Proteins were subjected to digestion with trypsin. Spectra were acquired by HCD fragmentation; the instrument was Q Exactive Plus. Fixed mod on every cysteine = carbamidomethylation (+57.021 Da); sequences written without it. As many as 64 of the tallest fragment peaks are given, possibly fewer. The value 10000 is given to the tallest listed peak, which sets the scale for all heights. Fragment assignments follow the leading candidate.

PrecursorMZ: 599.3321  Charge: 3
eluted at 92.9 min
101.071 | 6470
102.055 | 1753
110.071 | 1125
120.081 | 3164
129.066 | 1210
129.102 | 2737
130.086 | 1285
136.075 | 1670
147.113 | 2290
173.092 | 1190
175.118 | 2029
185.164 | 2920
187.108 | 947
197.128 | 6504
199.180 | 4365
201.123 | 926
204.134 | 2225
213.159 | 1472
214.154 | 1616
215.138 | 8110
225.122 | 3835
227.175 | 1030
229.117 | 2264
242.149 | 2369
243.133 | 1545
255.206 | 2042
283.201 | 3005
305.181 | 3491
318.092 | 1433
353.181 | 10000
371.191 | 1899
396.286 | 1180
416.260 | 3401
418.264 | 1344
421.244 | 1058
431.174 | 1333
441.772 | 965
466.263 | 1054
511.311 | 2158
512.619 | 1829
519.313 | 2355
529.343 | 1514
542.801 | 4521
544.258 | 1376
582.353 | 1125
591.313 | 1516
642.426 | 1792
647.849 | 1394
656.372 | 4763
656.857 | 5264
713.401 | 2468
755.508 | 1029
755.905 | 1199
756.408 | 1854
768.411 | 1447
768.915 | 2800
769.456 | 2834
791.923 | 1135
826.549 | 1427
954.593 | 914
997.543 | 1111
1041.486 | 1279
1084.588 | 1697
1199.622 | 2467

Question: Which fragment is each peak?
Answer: 147.11 (y1), 204.13 (y2), 305.18 (y3), 418.26 (y4), 519.31 (y5), 656.37 (y6), 769.46 (y7), 441.77 (y8++), 1084.59 (y10), 542.80 (y10++), 1199.62 (y11), 656.86 (y12++), 713.40 (y13++), 243.13 (b2), 371.19 (b3), 129.10 (y1-H2O), 130.09 (y1-NH3), 187.11 (y2-NH3), 201.12 (y4-NH3++), 591.31 (y11-H2O++), 647.85 (y12-H2O++), 768.92 (y14-NH3++), 225.12 (b2-H2O), 353.18 (b3-H2O), 466.26 (b4-H2O), 102.06 (a1), 215.14 (a2), 199.18 (int LL-CO), 214.15 (int LQ-CO), 227.18 (int LL), 229.12 (int LD), 242.15 (int LQ), 318.09 (int DSD), 431.17 (int LDSD), 101.07 (imm. Q), 110.07 (imm. H)

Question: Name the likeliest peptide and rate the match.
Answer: ELQLLDSDLLHTITGK
Match probability: 0.99
Looks chimeric with: AEGGGLSAQAQAILLGIAR, charge 3, m/z 599.34; its peaks: 175.12 (y1), 416.26 (y4), 529.34 (y5), 642.43 (y6), 755.51 (y7), 826.55 (y8)